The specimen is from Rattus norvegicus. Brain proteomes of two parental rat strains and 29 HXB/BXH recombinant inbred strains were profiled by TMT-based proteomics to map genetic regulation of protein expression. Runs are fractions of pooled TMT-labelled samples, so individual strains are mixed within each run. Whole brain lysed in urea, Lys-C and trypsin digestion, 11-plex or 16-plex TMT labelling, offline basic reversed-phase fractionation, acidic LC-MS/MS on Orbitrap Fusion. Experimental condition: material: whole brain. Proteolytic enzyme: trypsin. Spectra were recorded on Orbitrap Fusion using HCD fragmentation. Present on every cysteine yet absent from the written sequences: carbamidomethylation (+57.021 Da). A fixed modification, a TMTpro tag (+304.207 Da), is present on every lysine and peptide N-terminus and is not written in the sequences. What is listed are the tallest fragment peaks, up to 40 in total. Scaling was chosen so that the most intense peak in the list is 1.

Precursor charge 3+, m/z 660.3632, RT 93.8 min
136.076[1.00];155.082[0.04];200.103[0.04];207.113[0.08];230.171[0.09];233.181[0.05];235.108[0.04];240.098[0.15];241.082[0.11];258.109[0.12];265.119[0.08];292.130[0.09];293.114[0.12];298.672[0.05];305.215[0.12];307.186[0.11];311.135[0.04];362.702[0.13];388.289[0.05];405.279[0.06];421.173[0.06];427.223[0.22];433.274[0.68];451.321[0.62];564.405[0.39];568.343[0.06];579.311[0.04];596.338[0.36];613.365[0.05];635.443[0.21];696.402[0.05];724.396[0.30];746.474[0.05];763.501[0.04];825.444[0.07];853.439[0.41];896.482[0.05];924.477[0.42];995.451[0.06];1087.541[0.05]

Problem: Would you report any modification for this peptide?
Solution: The answer is no.

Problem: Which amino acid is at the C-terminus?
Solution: Residue: lysine (K).

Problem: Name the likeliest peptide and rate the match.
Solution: QYQEAYEQALK (near certain, 99%)

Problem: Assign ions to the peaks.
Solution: {"imm Y": 136.076, "internal QA": 200.103, "internal AY-CO": 207.113, "internal AY": 235.108, "internal QE-H2O": 240.098, "internal QE": 258.109, "internal YE-CO": 265.119, "internal YQ": 292.130, "internal YE": 293.114, "cleaved tag": 305.215, "a(1)": 405.279, "internal YQE": 421.173, "b(1)": 433.274, "y(1)": 451.321, "y(2)": 564.405, "a(2)": 568.343, "b(2)-NH3": 579.311, "b(2)": 596.338, "y(3)": 635.443, "a(3)": 696.402, "b(3)": 724.396, "y(4)-NH3": 746.474, "y(4)": 763.501, "a(4)": 825.444, "b(4)": 853.439, "a(5)": 896.482, "b(5)": 924.477, "b(6)": 1087.541}